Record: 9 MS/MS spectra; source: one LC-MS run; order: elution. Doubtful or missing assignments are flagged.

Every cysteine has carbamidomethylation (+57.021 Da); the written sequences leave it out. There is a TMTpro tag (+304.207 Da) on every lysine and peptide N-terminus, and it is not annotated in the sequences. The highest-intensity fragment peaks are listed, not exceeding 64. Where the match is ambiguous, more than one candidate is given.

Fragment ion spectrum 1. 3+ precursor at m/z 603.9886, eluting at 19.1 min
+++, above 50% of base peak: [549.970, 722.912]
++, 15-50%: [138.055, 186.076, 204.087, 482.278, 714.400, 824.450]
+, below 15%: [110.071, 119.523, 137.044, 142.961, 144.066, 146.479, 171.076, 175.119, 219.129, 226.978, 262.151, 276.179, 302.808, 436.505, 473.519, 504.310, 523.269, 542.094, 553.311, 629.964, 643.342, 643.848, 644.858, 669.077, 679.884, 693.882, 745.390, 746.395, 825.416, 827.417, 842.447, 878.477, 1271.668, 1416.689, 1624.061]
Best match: AQVPPTRESR with O-linked sugar of composition HexNAc1Hex1 (+365.132 Da); the site is not settled
Estimated confidence: 0.90
What each peak is: {"138.06": "HexNAc fragment", "144.07": "HexNAc fragment", "175.12": "y1", "186.08": "HexNAc-H2O", "204.09": "HexNAc", "262.15": "y2", "482.28": "Y0 3+", "504.31": "b2", "549.97": "Y1 3+", "722.91": "Y0 2+", "745.39": "y6", "825.42": "y7-NH3", "842.45": "y7"}

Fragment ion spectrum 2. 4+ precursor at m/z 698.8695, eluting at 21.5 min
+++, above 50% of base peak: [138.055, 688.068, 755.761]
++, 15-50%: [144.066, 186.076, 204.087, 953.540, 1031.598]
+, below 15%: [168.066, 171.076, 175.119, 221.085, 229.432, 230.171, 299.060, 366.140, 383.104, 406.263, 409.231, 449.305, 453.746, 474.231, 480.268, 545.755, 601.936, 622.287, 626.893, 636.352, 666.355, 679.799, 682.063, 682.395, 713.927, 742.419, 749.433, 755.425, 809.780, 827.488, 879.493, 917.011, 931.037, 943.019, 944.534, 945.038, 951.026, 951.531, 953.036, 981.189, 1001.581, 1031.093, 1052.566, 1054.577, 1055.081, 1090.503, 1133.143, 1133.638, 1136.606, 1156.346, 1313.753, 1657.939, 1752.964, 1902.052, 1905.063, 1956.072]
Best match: TTELAKTTQAPHR with O-linked sugar of composition HexNAc2Hex2 (+730.264 Da) (unlocalised)
Estimated confidence: 0.90
What each peak is: {"138.06": "HexNAc fragment", "144.07": "HexNAc fragment", "168.07": "HexNAc-2H2O", "175.12": "y1", "186.08": "HexNAc-H2O", "204.09": "HexNAc", "366.14": "HexHexNAc", "406.26": "b1", "409.23": "y3", "480.27": "y4", "626.89": "b6 2+", "636.35": "b3", "688.07": "Y0 3+", "713.93": "y10 2+", "749.43": "b4", "755.76": "Y1 3+", "827.49": "b10 2+", "944.53": "b12 2+", "945.04": "b12 2+ isotope", "1031.60": "Y0 2+", "1133.14": "Y1 2+", "1133.64": "Y1 2+ isotope", "1313.75": "y9"}

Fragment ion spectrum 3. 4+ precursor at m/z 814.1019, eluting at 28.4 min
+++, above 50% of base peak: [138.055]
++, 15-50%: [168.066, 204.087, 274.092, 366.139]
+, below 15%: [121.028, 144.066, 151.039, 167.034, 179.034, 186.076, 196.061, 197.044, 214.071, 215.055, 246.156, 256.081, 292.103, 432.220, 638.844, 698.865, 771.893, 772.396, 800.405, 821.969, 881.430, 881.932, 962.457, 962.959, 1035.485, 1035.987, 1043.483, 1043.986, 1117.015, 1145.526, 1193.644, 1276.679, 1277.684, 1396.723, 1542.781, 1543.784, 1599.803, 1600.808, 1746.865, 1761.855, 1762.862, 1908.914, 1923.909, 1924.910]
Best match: N(+2059.73)ITEGEAR
Estimated confidence: 0.90
Calculated monoisotopic mass: 3252.3722 Da
Taxon: Homo sapiens
What each peak is: {"138.06": "HexNAc fragment", "144.07": "HexNAc fragment", "168.07": "HexNAc-2H2O", "186.08": "HexNAc-H2O", "204.09": "HexNAc", "246.16": "y2", "274.09": "NeuAc-H2O", "292.10": "NeuAc", "366.14": "HexHexNAc", "432.22": "y4", "698.87": "Y1 2+", "771.89": "Y1+Fuc 2+", "772.40": "Y1+Fuc 2+ isotope", "800.41": "Y2 2+", "881.43": "Y3 2+", "881.93": "Y3 2+ isotope", "962.46": "Y4 2+", "962.96": "Y4 2+ isotope", "1043.48": "Y5 2+", "1043.99": "Y5 2+ isotope", "1193.64": "Y0", "1396.72": "Y1", "1542.78": "Y1+Fuc", "1543.78": "Y1+Fuc isotope", "1599.80": "Y2", "1600.81": "Y2 isotope", "1761.86": "Y3", "1762.86": "Y3 isotope", "1923.91": "Y4", "1924.91": "Y4 isotope"}

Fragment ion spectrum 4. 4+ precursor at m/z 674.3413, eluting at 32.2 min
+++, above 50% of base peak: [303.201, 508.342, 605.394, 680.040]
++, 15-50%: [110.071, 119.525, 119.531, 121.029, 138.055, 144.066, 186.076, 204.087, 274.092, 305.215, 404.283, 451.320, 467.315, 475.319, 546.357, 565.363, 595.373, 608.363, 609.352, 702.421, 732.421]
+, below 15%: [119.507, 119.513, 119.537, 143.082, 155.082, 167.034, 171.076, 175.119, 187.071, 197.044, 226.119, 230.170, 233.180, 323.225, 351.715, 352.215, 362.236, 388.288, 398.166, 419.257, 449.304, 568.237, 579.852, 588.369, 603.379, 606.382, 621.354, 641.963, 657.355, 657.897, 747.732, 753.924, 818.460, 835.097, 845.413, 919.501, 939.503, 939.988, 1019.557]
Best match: VTTPDTSTTQHNK + O-linked sugar of composition HexNAc1Hex1NeuAc1 (+656.228 Da) (site open)
Estimated confidence: 0.90
What each peak is: {"110.07": "imm(H)", "138.06": "HexNAc fragment", "144.07": "HexNAc fragment", "186.08": "HexNAc-H2O", "204.09": "HexNAc", "274.09": "NeuAc-H2O", "305.22": "intact tag", "351.72": "y3 2+", "404.28": "b1", "451.32": "y1", "565.36": "y2", "588.37": "b3-H2O", "606.38": "b3", "680.04": "Y0 3+", "702.42": "y3", "747.73": "Y1 3+", "818.46": "b5", "919.50": "b6", "1019.56": "Y0 2+"}

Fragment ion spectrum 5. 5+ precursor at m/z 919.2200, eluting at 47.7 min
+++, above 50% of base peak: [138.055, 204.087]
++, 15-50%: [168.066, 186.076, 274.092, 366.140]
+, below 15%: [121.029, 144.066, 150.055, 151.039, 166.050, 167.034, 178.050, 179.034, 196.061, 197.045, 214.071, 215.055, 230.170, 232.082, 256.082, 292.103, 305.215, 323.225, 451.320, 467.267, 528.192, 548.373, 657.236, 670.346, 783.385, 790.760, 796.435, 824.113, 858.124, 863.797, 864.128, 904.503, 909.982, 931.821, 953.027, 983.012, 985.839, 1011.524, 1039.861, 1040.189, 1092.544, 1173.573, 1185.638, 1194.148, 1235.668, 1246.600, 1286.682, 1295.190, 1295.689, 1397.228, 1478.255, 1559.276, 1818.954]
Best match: no confident match

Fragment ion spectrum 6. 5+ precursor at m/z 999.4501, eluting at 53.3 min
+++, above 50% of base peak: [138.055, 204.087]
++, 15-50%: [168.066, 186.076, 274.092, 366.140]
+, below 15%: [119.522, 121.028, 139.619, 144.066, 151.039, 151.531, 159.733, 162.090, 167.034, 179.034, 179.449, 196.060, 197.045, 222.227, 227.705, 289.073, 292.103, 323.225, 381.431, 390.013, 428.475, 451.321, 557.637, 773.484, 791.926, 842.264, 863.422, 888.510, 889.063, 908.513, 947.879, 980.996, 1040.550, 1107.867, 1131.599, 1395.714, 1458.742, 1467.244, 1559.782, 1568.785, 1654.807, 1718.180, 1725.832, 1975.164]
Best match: VQLQDGGEYTCVASNVAGTNNK carrying about 2060 Da of N-glycan of unsettled composition
Estimated confidence: 0.90
What each peak is: {"138.06": "HexNAc fragment", "144.07": "HexNAc fragment", "168.07": "HexNAc-2H2O", "186.08": "HexNAc-H2O", "204.09": "HexNAc", "274.09": "NeuAc-H2O", "292.10": "NeuAc", "366.14": "HexHexNAc", "451.32": "y1", "773.48": "b4", "888.51": "b5", "908.51": "y6", "1131.60": "b8", "1395.71": "b10", "1467.24": "Y0 2+", "1568.79": "Y1 2+", "1654.81": "b12", "1725.83": "b13"}

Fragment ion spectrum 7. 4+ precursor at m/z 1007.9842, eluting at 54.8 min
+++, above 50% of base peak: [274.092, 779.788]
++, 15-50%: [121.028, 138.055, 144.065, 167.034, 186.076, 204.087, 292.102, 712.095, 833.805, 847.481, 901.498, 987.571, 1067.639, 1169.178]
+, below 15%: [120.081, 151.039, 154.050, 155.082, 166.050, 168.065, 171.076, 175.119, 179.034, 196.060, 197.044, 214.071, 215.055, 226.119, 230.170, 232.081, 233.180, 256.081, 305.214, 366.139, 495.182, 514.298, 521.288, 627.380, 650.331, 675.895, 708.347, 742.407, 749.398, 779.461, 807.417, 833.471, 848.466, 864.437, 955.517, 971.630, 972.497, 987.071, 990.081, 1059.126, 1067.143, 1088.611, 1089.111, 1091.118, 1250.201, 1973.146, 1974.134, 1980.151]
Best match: no reliable match

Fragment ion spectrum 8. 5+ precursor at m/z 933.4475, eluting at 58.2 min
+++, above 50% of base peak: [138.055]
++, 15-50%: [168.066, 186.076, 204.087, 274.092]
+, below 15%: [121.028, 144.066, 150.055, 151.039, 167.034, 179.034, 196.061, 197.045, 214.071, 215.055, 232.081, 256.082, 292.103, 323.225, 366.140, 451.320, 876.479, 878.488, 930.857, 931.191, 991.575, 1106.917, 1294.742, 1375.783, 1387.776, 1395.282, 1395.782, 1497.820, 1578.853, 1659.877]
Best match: unassigned

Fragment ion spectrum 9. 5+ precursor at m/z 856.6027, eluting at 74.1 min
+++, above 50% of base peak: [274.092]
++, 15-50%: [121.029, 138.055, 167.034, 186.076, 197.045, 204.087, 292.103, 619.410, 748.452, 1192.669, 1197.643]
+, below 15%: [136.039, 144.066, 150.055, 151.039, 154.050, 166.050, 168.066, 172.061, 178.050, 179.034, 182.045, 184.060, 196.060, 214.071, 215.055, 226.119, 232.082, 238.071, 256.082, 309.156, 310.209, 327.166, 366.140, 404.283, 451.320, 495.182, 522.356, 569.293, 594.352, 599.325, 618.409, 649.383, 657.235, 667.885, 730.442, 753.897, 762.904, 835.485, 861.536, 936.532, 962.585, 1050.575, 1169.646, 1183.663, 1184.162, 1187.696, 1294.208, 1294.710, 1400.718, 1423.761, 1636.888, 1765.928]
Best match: VSGTVSTNFPQTIEPAK, carrying O-linked sugar of composition HexNAc2Hex2NeuAc4 (+1894.646 Da) at an undetermined site
Estimated confidence: 0.90
What each peak is: {"138.06": "HexNAc fragment", "144.07": "HexNAc fragment", "168.07": "HexNAc-2H2O", "186.08": "HexNAc-H2O", "204.09": "HexNAc", "226.12": "internal PQ", "274.09": "NeuAc-H2O", "292.10": "NeuAc", "309.16": "internal PQT-H2O", "310.21": "y3 2+", "327.17": "internal PQT", "366.14": "HexHexNAc", "404.28": "b1", "451.32": "y1", "522.36": "y2", "569.29": "internal PQTIE", "594.35": "y8 2+", "619.41": "y3", "649.38": "b4", "657.24": "HexHexNAcNeuAc", "667.89": "y9 2+", "730.44": "b5-H2O", "748.45": "b5", "835.49": "b6", "861.54": "y5", "936.53": "b7", "962.59": "y6", "1050.58": "b8", "1169.65": "a9", "1187.70": "y8", "1192.67": "Y0 2+", "1197.64": "b9", "1294.21": "Y1 2+", "1294.71": "Y1 2+ isotope", "1636.89": "b13", "1765.93": "b14"}

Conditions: Organism of origin: Homo sapiens. Glycoproteomic profiling of human aortic valve leaflets to study extracellular matrix and proteoglycan (hyalectan) remodeling in calcific aortic valve disease. Control valves from transplant donors were compared with noncalcified and calcified regions of diseased valves, multiplexed by TMTpro labelling with a pooled reference channel. Sample conditions: material: aortic valve leaflet; extract: guanidine HCl extract, glycopeptide enriched (HILIC-Z); multiplexed groups: control valve, noncalcified and calcified regions of diseased valve, pooled reference. Protein digestion was performed with trypsin. Spectra from Orbitrap Ascend, fragmentation method HCD.